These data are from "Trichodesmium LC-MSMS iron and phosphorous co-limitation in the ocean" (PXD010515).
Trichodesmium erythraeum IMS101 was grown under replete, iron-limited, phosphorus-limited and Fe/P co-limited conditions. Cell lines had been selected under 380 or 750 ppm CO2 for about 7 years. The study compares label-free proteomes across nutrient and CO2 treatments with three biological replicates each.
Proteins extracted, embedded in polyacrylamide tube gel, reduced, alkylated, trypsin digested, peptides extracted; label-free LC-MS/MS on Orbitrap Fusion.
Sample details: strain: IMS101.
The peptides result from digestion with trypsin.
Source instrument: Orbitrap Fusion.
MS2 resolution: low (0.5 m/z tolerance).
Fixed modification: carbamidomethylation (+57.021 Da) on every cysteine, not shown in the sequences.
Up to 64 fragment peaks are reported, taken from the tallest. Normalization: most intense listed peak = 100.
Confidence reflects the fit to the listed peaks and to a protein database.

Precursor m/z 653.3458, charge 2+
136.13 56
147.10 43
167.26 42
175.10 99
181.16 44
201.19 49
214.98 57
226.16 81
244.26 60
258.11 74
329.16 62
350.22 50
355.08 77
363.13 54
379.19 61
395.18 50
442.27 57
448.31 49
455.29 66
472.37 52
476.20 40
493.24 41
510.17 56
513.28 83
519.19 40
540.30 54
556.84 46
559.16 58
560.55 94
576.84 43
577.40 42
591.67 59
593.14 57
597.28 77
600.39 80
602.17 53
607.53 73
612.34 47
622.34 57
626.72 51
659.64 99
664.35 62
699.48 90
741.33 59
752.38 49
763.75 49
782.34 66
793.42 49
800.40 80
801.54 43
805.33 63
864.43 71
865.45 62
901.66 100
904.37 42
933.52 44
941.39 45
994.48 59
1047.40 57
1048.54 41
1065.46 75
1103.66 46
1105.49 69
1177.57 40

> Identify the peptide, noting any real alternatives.
MATTTTVQPLSR (99%)

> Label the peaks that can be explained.
175.10 (y1 or a2), 350.22 (y6^2), 472.37 (y4), 600.39 (y5), 699.48 (y6), 800.40 (y7), 801.54 (y7 isotope), 901.66 (y8), 1103.66 (y10)

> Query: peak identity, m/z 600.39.
That peak, m/z 600.39, is y5: the last 5 residues (QPLSR), charge 1+.

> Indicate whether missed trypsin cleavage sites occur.
Missed cleavages: none.